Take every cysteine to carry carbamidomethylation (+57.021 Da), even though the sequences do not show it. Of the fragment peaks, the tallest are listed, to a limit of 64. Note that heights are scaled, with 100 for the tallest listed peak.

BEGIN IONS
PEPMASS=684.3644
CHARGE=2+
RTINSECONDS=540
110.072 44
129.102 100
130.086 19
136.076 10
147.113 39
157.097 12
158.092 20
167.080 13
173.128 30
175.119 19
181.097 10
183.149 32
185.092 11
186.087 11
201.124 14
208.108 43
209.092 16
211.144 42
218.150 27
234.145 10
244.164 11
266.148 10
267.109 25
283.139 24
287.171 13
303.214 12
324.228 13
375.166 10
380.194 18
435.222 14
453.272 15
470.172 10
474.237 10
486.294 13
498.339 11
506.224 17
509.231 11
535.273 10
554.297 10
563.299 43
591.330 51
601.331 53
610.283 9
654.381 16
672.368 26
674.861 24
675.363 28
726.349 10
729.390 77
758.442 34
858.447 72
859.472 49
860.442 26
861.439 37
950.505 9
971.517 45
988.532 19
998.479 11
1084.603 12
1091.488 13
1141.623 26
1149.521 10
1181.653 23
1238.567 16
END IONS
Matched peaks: 129.102 = y1-H2O, 110.072 = imm H, 563.299 = y10++, 147.113 = y1, 758.442 = y7, 675.363 = precursor-H2O++, 988.532 = y9, 130.086 = y1-NH3, 380.194 = b3, 435.222 = y4, 324.228 = internal-PLL, 509.231 = b4, 554.297 = y10-H2O++, 234.145 = y2, 610.283 = b5
Peptide candidates:
1. IEHETPLLNSSK: firm, 99%
Theoretical neutral mass: 1366.7092 Da
Error: +3.7 ppm
Matched intensity: 27%
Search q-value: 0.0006
From protein: Actin patches distal protein 1 (APD1, P38281)
Observed mass: 1366.714 Da

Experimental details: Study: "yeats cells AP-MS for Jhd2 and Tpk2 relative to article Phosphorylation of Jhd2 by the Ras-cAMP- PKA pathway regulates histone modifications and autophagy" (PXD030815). The sample is from Saccharomyces cerevisiae. The study asks how glucose availability, via the Ras-cAMP-PKA pathway, regulates histone H3K4 trimethylation through phosphorylation of the demethylase Jhd2 by the PKA subunit Tpk2. Affinity purification-mass spectrometry of tagged Jhd2 and Tpk2 from yeast was used to find interacting proteins and to map Jhd2 phosphorylation sites (S321, S340). Sample details: material: affinity-purified protein complexes from cell lysate; medium: YPD rich medium; time: grown to OD600 1.0; extract: anti-FLAG or IgG bead affinity purification, on-bead trypsin digest. Proteolytic enzyme: trypsin. The fragmentation method was HCD, and the measurements were made on Q Exactive HF.